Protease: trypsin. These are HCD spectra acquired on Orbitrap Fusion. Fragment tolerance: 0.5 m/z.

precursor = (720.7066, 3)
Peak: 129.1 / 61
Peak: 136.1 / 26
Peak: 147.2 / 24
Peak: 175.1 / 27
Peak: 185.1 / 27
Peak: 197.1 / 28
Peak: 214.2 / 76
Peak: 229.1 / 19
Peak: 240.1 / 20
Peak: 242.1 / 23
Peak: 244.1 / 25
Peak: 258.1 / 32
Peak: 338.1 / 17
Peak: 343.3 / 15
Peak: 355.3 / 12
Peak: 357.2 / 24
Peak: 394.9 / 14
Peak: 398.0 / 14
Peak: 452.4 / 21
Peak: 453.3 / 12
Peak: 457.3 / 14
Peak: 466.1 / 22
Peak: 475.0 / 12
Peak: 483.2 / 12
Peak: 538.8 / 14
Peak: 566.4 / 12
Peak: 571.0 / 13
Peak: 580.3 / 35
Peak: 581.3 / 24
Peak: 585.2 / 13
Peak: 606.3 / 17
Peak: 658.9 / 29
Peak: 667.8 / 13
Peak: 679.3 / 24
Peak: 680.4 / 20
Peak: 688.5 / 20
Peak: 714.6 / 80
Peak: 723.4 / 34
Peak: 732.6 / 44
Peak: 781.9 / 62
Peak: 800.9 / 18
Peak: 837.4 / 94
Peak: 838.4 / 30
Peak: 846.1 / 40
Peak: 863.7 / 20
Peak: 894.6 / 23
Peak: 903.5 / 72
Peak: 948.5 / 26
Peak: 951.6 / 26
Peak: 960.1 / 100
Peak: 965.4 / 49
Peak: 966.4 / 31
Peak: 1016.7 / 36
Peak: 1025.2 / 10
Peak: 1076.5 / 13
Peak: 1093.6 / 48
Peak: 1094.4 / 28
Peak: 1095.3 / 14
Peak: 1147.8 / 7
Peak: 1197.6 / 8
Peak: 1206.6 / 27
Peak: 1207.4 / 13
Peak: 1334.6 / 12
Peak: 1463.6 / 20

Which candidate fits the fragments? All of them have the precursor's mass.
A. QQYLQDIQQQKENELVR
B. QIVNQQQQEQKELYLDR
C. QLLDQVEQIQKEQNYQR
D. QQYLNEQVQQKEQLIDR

C

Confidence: near certain
Fragment matches: 136.1 (imm Y); 175.1 (y(1)); 214.2 (a(2)); 242.1 (b(2)); 466.1 (y(3)); 580.3 (y(4)); 658.9 (y(10)-H2O^2+); 667.8 (y(10)^2+); 679.3 (b(6)-H2O); 714.6 (p-H2O^3+); 723.4 (y(11)-H2O^2+); 732.6 (y(11)^2+); 781.9 (y(12)^2+); 837.4 (y(6)); 838.4 (y(6) isotope); 846.1 (y(13)^2+); 894.6 (y(14)-H2O^2+); 903.5 (y(14)^2+); 948.5 (y(7)-NH3); 960.1 (y(15)^2+); 965.4 (y(7)); 966.4 (y(7) isotope); 1016.7 (y(16)^2+); 1076.5 (y(8)-NH3); 1093.6 (y(8)); 1094.4 (y(8) isotope); 1206.6 (y(9)); 1207.4 (y(9) isotope); 1334.6 (y(10)); 1463.6 (y(11))